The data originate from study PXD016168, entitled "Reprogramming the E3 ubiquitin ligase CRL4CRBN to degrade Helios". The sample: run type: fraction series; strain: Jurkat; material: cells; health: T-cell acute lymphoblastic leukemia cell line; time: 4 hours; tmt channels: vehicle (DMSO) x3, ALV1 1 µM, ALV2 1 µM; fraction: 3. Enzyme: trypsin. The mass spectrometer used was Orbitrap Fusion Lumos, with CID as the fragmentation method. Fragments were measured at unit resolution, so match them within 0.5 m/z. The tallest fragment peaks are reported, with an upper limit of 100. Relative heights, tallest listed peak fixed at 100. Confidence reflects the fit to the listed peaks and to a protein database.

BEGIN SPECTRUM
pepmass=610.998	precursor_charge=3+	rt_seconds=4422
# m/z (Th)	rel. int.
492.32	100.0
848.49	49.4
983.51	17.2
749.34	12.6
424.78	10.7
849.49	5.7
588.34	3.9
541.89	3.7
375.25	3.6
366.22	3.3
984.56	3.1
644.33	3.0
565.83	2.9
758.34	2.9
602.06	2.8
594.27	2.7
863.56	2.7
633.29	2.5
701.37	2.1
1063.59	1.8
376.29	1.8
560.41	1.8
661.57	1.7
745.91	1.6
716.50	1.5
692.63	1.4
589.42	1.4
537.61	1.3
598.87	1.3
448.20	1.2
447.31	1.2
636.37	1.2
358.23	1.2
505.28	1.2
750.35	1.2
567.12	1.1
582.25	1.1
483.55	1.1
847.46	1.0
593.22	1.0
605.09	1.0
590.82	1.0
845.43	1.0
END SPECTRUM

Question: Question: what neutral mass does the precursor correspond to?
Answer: 1829.972 Da; that is (m/z − 1.00728) times 3.

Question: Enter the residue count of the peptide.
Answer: 15 amino acid residues.

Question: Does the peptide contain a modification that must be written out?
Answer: Yes, it carries a TMT 6/10/11-plex tag on the N-terminus, oxidation on M2 and carbamidomethylation on C14.

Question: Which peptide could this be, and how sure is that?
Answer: [+229.1629]-AM[+15.9949]STLVPQGGPVLC[+57.0215]R (99%)

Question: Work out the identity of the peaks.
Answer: b5++ = 375.25; b6++ = 424.78; y9++ = 492.32; y10++ = 541.89; b9++ = 565.83; b10++ = 594.27; y5 = 644.33; y6 = 701.37; b5 = 749.34; b5 13C = 750.35; y7 = 758.34; b6 = 848.49; b6 13C = 849.49; y9 = 983.51; y9 13C = 984.56

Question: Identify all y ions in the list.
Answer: y5, y6, y7, y9 and y10.

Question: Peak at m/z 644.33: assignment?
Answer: At m/z 644.33 the ion is y5, which denotes the last 5 residues (PVLCR), charge 1+.

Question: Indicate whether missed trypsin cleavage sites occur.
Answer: The peptide contains none.